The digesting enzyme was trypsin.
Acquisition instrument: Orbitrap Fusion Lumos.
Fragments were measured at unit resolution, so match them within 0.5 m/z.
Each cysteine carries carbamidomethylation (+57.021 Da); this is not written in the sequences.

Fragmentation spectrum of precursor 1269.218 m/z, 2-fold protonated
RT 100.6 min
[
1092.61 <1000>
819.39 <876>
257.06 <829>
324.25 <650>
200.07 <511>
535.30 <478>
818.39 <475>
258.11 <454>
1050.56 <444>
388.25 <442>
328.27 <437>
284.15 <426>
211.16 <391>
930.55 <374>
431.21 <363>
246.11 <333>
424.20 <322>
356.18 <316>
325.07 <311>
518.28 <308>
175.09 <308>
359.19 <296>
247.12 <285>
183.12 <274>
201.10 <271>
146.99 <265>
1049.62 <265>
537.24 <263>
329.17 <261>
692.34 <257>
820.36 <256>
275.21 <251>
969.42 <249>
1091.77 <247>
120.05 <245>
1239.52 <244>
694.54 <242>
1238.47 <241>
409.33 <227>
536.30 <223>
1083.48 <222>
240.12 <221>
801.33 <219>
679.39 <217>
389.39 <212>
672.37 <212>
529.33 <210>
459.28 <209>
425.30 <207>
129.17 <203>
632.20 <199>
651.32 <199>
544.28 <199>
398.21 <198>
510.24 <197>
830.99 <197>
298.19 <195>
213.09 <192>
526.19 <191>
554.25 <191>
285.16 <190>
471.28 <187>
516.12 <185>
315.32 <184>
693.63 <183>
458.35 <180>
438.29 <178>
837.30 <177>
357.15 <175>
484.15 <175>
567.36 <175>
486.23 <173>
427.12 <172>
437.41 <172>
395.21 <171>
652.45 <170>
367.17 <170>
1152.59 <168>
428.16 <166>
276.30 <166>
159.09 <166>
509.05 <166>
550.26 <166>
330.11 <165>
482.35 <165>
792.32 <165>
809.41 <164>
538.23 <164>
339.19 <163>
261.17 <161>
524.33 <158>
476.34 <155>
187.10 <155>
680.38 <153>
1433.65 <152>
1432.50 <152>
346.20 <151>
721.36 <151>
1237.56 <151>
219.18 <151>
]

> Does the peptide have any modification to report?
No, none.

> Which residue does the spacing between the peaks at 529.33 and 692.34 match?
A residue mass of 163.06, that of tyrosine (Y), matches the observed gap of 163.01.

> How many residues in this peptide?
It has 25 residues.

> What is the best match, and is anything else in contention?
{"AQGVPLLISGGIGHSTPFLYAVIAR": "near certain"}

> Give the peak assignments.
{"257.06": "b3+", "200.07": "b2+", "246.11": "y2+", "356.18": "b4+", "175.09": "y1+", "359.19": "y3+", "183.12": "b2-NH3+", "1049.62": "y9+", "692.34": "y6+", "1091.77": "y21++", "120.05": "imm F", "240.12": "b3-NH3+", "679.39": "b7+", "529.33": "y5+", "651.32": "a7+ or b14++", "458.35": "y4+", "339.19": "b4-NH3+", "1237.56": "y11+"}

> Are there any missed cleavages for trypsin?
Missed cleavages: none.

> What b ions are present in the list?
b2, b3, b4 and b7.